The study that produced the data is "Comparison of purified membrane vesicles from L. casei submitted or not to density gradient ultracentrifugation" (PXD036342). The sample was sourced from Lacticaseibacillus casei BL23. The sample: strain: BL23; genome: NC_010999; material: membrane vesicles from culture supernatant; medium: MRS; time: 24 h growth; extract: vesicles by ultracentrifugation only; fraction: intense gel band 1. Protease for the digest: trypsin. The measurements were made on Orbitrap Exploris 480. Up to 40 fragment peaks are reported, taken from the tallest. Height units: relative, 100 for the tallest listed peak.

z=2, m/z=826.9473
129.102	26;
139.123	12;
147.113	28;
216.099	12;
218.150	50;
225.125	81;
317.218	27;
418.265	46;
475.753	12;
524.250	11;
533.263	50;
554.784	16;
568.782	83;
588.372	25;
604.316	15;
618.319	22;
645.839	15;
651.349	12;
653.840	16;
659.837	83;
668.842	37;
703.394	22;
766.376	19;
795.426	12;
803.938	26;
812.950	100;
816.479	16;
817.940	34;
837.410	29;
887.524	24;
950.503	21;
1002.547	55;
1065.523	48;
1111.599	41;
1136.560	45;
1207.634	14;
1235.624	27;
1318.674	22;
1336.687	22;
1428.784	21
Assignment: LSQASKEALDAVTVAK plus a sodium ion in place of a proton (+21.982 Da), site not determined 90%
Neutral mass: 1651.880 Da
Fragment annotation:
  147.11 y1
  218.15 y2
  317.22 y3
  418.27 y4
  588.37 y6
  703.39 y7
  816.48 y8
  887.52 y9
  766.38 b7
  837.41 b8
  950.50 b9
  475.75 b9++
  1065.52 b10
  533.26 b10++
  1136.56 b11
  568.78 b11++
  1235.62 b12
  618.32 b12++
  1336.69 b13
  668.84 b13++
  129.10 y1-H2O
  524.25 b10-H2O++
  1318.67 b13-H2O
  659.84 b13-H2O++
  1207.63 a12
  817.94 p-H2O++
  216.10 int. SQ